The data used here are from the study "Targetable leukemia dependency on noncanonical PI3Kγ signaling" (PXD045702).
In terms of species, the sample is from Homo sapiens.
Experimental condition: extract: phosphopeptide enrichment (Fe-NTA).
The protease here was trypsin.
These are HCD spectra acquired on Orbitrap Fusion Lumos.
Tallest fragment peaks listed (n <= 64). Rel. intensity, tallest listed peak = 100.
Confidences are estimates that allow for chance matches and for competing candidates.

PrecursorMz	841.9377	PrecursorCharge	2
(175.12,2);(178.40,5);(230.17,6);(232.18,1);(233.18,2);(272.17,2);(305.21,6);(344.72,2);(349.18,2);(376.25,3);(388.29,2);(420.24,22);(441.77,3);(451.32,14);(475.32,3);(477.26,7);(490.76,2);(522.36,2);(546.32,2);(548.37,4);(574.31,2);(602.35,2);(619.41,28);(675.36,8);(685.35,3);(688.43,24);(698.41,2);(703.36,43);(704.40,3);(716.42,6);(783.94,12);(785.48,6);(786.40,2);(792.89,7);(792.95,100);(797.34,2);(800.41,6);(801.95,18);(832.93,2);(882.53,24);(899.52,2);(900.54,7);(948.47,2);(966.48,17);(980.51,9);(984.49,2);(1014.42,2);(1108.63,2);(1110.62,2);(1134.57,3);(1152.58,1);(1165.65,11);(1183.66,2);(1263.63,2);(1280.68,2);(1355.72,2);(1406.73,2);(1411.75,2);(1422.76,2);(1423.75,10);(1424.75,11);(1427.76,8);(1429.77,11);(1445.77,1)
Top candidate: [TMTpro]-DGPEPPS[Phospho]PAK[TMTpro] [high]
Precursor error: +2.1 ppm | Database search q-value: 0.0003 | Protein: Zinc finger protein 335 (ZNF335, Q9H4Z2) | Position in protein: 970-979 | Order taken from the database: none
Assignments: 792.95 -> precursor-H3PO4^2; 703.36 -> b4; 619.41 -> y3; 882.53 -> y6-H3PO4; 688.43 -> y4-H3PO4; 420.24 -> b1; 966.48 -> b7-H3PO4; 451.32 -> y1; 1165.65 -> y9-H3PO4; 980.51 -> y6; 675.36 -> a4; 477.26 -> b2; 800.41 -> b5; 785.48 -> y5-H3PO4; 305.21 -> tag ion; 1134.57 -> b9-H3PO4; 441.77 -> y6-H3PO4^2; 685.35 -> b4-H2O; 574.31 -> b3; 1263.63 -> y9; 1108.63 -> y8-H3PO4; 490.76 -> y6^2; 832.93 -> precursor-H2O^2; 546.32 -> a3; 522.36 -> y2; 786.40 -> y4